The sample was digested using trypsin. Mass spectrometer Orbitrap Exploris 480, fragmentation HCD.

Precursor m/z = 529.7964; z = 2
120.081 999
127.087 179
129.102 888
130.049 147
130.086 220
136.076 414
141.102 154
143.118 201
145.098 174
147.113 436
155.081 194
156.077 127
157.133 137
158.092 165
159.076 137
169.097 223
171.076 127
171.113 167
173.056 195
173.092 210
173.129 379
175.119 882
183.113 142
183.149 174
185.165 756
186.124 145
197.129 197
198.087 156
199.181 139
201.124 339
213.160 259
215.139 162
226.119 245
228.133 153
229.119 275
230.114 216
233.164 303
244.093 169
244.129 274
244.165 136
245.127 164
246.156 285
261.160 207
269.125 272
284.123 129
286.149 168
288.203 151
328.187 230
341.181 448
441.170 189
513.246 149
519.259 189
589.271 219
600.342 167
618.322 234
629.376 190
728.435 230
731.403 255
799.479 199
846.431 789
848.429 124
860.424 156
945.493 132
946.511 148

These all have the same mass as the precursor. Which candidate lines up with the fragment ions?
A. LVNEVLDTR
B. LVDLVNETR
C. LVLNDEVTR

Candidate B.

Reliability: confident, 99%
Marked peaks: 158.09 -> y1-NH3 | 175.12 -> y1 | 185.17 -> a2 | 213.16 -> b2 | 328.19 -> b3 | 519.26 -> y4 | 618.32 -> y5 | 731.40 -> y6 | 846.43 -> y7 | 945.49 -> y8